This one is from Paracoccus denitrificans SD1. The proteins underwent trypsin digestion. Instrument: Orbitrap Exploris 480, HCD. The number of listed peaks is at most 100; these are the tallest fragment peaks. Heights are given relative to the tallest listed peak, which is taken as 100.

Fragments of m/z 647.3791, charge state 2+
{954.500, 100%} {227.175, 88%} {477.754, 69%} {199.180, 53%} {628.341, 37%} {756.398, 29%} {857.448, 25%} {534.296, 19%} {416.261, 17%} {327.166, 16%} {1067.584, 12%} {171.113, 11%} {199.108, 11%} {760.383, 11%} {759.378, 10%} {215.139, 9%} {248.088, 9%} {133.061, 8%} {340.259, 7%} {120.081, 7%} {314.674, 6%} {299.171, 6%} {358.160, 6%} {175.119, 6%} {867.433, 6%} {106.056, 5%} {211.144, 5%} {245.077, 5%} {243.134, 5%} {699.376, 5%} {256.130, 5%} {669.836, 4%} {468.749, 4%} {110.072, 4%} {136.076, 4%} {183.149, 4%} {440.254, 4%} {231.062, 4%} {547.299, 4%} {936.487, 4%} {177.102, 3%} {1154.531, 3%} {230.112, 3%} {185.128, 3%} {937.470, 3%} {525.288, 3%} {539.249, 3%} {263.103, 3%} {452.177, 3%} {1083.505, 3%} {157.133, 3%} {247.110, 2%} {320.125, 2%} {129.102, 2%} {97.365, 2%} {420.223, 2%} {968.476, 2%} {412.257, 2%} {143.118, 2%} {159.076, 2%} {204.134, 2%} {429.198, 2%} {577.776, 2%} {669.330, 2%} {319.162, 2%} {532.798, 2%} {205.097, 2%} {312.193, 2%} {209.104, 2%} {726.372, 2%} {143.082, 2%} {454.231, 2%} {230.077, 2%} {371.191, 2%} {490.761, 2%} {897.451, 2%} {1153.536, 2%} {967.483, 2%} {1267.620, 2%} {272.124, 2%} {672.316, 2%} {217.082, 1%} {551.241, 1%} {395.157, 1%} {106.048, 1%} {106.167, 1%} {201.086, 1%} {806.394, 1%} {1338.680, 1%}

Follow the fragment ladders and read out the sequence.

Precursor m/z 647.3791, charge 2+, neutral mass 1292.744 Da.

y series, C-terminal end first, starting from the mass of water plus a proton (19.018):
y1 175.119: +156.101 = R
y 416.261: +241.142 = possibly L/I + Q (order not shown)
y 628.341: +212.080 = possibly D + P (order not shown)
y 699.376: +71.035 = A
y 756.398: +57.022 = G
y 857.448: +101.050 = T
y 954.500: +97.052 = P
y 1067.584: +113.084 = L/I
Between the last y ion and the whole peptide (MH+): 226.17 = a gap consistent with L/I + L/I

b series, read from the N-terminus, starting from a proton (1.007):
b2 227.175: +226.168 = a gap consistent with L/I + L/I
b3 340.259: +113.084 = L/I

Combined: [226.168]LPTGA[212.080][241.142]R. These steps give only the mass of each gap. Leu and Ile weigh the same, so both are written L.

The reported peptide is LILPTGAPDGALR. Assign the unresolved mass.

LI weighs 226.168, for the gap of 226.168.
PD weighs 212.080, for the gap of 212.080.
GAL weighs 241.143, for the gap of 241.142.
Calculated mass 1292.745 Da; observed 1292.744 Da.

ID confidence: very strong, 99%
Assigned peaks:
mz,ion
954.500,y(10)
227.175,b(2)
477.754,y(10)^2+
199.180,a(2)
628.341,y(6)
756.398,y(8)
857.448,y(9)
534.296,y(11)^2+
416.261,y(4)
327.166,int. PTGA
1067.584,y(11)
171.113,int. PT-28
199.108,int. PT
340.259,b(3)
314.674,y(6)^2+
175.119,y(1)
211.144,int. LP
699.376,y(7)
256.130,int. PTG
468.749,y(10)-18^2+
183.149,int. LP-28
936.487,y(10)-18
185.128,int. AL
937.470,y(10)-17
525.288,y(11)-18^2+
539.249,int. PTGAPD
157.133,int. AL-28
420.223,y(9)-18^2+
159.076,int. TG
312.193,int. LPT
454.231,int. PDGAL
Probable co-eluting peptide: AASELAEAVGFDN/2 at m/z 647.30, with y(1) 133.061, b(2) 143.082, b(3) 230.112, y(2) 248.088, y(3) 395.157, y(4) 452.177, y(5) 551.241, b(7) 672.316